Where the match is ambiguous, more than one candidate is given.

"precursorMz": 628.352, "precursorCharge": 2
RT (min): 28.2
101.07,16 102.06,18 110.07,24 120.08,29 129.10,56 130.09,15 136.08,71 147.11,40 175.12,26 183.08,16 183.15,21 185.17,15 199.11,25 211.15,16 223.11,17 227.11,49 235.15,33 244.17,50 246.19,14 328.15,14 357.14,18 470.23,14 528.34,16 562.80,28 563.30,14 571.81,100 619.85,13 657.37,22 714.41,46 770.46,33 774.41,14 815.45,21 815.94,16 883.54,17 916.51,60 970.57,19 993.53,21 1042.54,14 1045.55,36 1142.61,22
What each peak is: imm. E 102.06; y1-H2O 129.10; y1-NH3 130.09; y1 147.11; a2 183.15; b2 211.15; y2 246.19; int PET 328.15; y10-H2O 2+ 562.80; y10-NH3 2+ 563.30; y10 2+ 571.81; y6 714.41; y7 815.45; y8 916.51; y9 1045.55; y10 1142.61
Shortlist:
* IPETTPIEEVK: 99%
Modified residues: none
Formula: C56H94N12O20
Calculated monoisotopic mass: 1254.6707 Da
Explained intensity: 47%
Backbone bonds with an ion: 7 of 10
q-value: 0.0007
Species: Homo sapiens
Peptide ends: one end was not made by the enzyme

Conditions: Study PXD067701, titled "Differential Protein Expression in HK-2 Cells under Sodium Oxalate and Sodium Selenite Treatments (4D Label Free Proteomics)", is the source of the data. The sample derives from Homo sapiens. The sample: strain: HK-2; material: cells. Proteolysis: trypsin. Which instrument and fragmentation? Q Exactive and HCD.